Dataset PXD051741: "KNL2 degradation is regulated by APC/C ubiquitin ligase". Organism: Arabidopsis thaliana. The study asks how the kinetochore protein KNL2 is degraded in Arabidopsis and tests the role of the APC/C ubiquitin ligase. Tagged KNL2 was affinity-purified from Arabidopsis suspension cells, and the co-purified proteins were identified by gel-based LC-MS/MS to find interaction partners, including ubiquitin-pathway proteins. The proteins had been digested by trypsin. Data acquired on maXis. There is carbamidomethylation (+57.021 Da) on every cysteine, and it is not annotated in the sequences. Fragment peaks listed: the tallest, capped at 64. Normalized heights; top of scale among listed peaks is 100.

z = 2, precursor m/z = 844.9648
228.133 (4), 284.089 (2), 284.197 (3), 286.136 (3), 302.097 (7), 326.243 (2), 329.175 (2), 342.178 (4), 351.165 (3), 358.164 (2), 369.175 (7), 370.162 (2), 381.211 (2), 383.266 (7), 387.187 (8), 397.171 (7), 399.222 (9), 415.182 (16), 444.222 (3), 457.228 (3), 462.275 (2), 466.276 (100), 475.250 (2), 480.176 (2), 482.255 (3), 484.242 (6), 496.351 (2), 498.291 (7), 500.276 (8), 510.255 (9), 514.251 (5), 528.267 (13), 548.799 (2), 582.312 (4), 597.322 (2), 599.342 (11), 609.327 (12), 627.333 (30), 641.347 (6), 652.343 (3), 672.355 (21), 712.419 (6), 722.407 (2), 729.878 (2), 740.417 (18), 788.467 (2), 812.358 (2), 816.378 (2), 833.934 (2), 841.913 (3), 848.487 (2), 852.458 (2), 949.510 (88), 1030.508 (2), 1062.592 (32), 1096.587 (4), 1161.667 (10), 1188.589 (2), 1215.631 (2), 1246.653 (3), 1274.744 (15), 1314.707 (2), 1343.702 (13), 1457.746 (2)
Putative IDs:
1) EDGILVIPTVADPPPR | 99%
Modified residues: none | Chemical formula: C76H125N19O24 | Error: +0.3 ppm | Share of listed intensity explained: 74% | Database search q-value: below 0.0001
Explained peaks: 284.089: b_3-H2O, 284.197: internal-GIL, 302.097: b_3, 326.243: internal-ILV, 383.266: internal-GILV, 387.187: a_4, 397.171: b_4-H2O, 399.222: internal-DGIL, 415.182: b_4, 466.276: y_4, 484.242: internal-PTVAD, 510.255: b_5-H2O, 528.267: b_5, 599.342: a_6, 609.327: b_6-H2O, 627.333: b_6, 652.343: y_6, 712.419: a_7, 722.407: b_7-H2O, 740.417: b_7, 852.458: y_8, 949.510: y_9, 1062.592: y_10, 1161.667: y_11, 1274.744: y_12